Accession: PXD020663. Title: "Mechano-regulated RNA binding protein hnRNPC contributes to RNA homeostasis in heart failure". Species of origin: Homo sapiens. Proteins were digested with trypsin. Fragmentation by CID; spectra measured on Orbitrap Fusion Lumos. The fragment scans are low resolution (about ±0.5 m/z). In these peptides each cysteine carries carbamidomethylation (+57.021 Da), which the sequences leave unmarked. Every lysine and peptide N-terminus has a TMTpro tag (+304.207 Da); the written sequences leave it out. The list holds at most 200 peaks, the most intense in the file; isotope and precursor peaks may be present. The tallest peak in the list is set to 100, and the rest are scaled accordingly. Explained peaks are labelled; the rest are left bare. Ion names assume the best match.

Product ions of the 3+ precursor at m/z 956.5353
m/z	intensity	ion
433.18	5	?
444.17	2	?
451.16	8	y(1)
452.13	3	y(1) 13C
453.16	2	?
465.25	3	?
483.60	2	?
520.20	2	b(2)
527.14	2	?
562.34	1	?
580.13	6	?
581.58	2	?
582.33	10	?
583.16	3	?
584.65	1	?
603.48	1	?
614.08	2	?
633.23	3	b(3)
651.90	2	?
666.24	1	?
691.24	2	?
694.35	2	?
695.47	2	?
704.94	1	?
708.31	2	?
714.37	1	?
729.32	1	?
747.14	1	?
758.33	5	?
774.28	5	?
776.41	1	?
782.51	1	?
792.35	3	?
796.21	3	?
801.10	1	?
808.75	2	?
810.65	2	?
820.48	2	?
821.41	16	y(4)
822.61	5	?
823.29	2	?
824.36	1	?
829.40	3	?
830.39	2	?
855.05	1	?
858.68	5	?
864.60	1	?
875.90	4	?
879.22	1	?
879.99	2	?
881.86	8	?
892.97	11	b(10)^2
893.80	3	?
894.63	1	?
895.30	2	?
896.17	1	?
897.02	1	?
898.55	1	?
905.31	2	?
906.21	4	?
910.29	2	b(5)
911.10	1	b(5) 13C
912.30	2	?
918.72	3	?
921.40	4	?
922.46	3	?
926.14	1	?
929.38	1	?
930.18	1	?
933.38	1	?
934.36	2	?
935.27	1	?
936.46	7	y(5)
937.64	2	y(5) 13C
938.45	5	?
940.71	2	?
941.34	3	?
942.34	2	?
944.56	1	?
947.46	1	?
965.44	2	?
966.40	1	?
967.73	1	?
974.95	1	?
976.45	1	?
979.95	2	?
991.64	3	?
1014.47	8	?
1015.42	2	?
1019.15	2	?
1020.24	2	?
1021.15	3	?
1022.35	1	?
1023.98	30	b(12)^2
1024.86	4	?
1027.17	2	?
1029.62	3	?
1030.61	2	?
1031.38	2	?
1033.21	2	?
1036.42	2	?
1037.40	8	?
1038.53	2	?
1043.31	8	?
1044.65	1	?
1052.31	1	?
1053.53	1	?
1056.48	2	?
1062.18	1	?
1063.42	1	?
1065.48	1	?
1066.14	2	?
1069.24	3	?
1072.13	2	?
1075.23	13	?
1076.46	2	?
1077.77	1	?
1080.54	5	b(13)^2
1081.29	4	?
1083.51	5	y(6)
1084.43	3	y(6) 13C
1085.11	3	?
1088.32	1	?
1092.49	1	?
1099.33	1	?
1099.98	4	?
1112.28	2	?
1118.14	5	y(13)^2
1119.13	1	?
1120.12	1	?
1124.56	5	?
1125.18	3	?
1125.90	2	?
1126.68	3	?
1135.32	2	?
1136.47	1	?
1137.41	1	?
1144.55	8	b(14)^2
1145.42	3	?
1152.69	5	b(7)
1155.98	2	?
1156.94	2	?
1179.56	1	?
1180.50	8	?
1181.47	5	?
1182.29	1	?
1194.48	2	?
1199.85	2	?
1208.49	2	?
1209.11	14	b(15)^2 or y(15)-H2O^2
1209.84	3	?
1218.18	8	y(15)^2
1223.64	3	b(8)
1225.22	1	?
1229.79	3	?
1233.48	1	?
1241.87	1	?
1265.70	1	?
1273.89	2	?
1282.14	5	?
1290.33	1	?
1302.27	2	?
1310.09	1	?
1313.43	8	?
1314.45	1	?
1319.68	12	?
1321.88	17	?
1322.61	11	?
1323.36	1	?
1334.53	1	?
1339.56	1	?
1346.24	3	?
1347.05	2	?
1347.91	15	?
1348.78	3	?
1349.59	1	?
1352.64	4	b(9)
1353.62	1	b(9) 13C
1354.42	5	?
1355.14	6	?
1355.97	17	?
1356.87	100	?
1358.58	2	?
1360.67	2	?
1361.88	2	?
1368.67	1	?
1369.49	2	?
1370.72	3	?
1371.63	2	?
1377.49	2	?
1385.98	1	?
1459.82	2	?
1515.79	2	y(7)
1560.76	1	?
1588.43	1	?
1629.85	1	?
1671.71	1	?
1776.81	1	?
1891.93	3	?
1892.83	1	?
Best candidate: QSIYNLEAEKFDLQEK [99%]
Modifications: only the fixed ones | Formula: C111[13C]21H210N24[15N]6O39 | Calculated mass: 2866.5898 Da | Backbone bonds with an ion: 13 of 15 | Protein's organism: Homo sapiens | Neutral mass: 2866.584 Da | Specificity: one end was not made by the enzyme